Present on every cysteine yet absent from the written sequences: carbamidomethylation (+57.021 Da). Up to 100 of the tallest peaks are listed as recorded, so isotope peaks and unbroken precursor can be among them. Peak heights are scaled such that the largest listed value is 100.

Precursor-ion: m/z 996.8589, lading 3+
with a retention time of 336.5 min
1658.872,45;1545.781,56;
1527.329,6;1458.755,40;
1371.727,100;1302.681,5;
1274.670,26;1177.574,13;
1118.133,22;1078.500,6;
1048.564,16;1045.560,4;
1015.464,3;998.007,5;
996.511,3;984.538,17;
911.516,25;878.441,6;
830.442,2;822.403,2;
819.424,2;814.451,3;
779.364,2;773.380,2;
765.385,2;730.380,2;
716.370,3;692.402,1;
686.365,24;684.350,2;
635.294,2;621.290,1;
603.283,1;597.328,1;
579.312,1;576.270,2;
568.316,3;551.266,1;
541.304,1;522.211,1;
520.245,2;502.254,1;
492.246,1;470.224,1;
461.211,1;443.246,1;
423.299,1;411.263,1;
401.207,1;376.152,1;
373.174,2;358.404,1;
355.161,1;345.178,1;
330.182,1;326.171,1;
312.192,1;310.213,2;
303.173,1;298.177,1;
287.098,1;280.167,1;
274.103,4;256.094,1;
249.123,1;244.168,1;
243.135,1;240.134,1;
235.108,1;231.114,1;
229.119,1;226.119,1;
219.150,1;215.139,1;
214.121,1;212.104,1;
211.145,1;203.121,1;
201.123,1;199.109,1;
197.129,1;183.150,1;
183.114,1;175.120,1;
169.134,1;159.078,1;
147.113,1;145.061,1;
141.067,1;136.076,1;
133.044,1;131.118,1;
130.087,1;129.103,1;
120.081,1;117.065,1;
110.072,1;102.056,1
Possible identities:
1. SGEVFTLGETPLVLSSPPEHPFVFVFR - 99%
Modifications: none; Formula: C142H210N32O39; Monoisotopic mass: 2987.5433 Da; Precursor mass error: +3.9 ppm; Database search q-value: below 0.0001; Protein: Putative transmembrane protein (BN1205_044930, B9QFF3); Protein positions: 353-379; Protein's organism: Toxoplasma gondii; Order taken from the database: S1-G2, L7-T10, P11-V13, P18-E19, F22-V23, F24-F26
Peak assignments:
175.120 y1
568.316 y4
814.451 y6
911.516 y7
1048.564 y8
1274.670 y10
1371.727 y11
686.365 y11++
1458.755 y12
1545.781 y13
1658.872 y14
984.538 y17++
145.061 b2
274.103 b3
373.174 b4
520.245 b5
621.290 b6
256.094 b3-H2O
355.161 b4-H2O
603.283 b6-H2O
716.370 b7-H2O
773.380 b8-H2O
117.065 a2
345.178 a4
492.246 a5
183.114 int LS-H2O
183.150 int PL-CO
197.129 int TL-H2O
199.109 int TP
201.123 int LS
211.145 int PL
215.139 int TL
229.119 int EV
231.114 int FT-H2O
249.123 int FT
310.213 int PLV
312.192 int TPL
401.207 int TLGE
411.263 int TPLV
423.299 int PLVL
461.211 int PPEH
102.056 Imm-E
110.072 Imm-H
120.081 Imm-F

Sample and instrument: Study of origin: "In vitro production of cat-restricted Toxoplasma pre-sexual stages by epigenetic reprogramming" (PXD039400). The study's record names Homo sapiens and Toxoplasma gondii RH. Conditions of this sample: strain: RH AP2XII-1 mAID / AP2XI-2 mAID; material: infected human foreskin fibroblast cells; genotype: AP2XII-1 and AP2XI-2 conditional double knockdown (auxin-inducible degron); treatment: indole-3-acetic acid (AP2 depletion); time: 48 h; medium: DMEM with 10% fetal bovine serum. Protease for the digest: trypsin. Acquisition was done on Q Exactive HF.